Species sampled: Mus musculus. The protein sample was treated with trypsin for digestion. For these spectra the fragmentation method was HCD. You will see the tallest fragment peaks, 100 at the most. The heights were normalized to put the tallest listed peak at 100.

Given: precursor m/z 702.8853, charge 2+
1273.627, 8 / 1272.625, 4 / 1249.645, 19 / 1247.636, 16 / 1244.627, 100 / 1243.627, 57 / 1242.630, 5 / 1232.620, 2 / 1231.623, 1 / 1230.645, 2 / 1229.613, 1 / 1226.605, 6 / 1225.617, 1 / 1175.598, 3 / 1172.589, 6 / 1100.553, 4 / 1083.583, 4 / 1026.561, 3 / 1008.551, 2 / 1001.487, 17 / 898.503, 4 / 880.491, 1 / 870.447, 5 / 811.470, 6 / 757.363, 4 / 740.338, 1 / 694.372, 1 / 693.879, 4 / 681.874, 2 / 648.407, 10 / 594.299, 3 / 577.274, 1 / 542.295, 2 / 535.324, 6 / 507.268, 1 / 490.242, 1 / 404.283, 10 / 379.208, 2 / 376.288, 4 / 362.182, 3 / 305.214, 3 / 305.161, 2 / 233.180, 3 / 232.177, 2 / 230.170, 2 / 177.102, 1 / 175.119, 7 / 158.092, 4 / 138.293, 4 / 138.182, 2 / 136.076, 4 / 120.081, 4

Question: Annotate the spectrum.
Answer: 175.119: y1, 379.208: y3, 507.268: y4, 594.299: y5, 757.363: y6, 870.447: y7, 1001.487: y8, 404.283: b1, 535.324: b2, 648.407: b3, 811.470: b4, 898.503: b5, 1026.561: b6, 1083.583: b7, 1230.645: b8, 158.092: y1-NH3, 305.161: y2-NH3, 362.182: y3-NH3, 490.242: y4-NH3, 577.274: y5-NH3, 740.338: y6-NH3, 880.491: b5-H2O, 1008.551: b6-H2O, 376.288: a1, 693.879: precursor-H2O^2+, 694.372: precursor-NH3^2+, 120.081: imm F, 136.076: imm Y, 305.214: intact tag

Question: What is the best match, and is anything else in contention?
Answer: [TMTpro]-VMLYSQGFR, probability 99%